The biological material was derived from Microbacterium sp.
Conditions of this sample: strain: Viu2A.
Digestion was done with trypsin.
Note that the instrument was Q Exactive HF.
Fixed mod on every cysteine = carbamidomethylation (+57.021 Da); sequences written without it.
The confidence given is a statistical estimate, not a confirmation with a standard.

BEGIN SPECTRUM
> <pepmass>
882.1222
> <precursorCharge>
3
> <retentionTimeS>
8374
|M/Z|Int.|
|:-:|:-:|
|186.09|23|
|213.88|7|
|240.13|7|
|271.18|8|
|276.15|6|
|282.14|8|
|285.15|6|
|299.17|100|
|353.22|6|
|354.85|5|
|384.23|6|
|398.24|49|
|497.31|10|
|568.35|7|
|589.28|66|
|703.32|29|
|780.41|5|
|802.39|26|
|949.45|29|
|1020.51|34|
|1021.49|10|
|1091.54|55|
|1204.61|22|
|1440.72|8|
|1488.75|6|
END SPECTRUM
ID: NALVVATEDGSVGNLIAAFVNPTDEK
Reliability: 99%
Chemical formula: C115H186N30O41
Calculated monoisotopic mass: 2643.3392 Da
Precursor error: +2.1 ppm
Explained intensity: 92%
Neutral mass: 2643.345 Da
Order not fixed by the main ion series: N1-A2, T7-V12, G13-L15, P22-D24, E25-K26
Assigned peaks:
299.17,b(3)+
589.28,y(5)+
1091.54,y(10)+
398.24,b(4)+
1020.51,y(9)+
703.32,y(6)+
949.45,y(8)+
802.39,y(7)+
186.09,b(2)+
1204.61,y(11)+
497.31,b(5)+
271.18,a(3)+
1440.72,b(15)+
282.14,b(3)-NH3+
568.35,b(6)+
1488.75,y(14)+
285.15,internal GNL
384.23,internal VGNL
276.15,y(2)+